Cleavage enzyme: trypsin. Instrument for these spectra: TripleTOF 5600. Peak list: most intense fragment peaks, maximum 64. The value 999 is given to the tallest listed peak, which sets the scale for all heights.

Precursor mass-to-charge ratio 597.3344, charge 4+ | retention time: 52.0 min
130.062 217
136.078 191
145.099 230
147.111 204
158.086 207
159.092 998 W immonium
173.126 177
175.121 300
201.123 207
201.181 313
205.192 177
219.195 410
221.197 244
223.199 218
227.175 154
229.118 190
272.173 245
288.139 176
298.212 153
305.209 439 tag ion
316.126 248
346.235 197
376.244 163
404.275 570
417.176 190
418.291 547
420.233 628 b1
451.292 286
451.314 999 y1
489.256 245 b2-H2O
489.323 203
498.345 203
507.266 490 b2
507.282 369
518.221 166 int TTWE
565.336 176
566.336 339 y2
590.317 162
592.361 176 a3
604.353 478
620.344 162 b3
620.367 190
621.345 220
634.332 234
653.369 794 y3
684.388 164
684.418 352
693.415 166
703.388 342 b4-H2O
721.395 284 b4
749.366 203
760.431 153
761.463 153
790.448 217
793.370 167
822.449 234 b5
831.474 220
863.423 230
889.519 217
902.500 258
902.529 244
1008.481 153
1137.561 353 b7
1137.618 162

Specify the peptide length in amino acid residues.
Number of residues: 16.

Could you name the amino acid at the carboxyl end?
K, that is, lysine.

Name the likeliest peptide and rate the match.
[iTRAQ8plex]-DSITTWEILAVSLSDK[iTRAQ8plex]
ID confidence: 99%

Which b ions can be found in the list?
b1, b2, b3, b4, b5 and b7.

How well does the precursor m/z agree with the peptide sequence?
With a calculated m/z of 597.3386, the error comes to -7.0 ppm.

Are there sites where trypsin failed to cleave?
None present.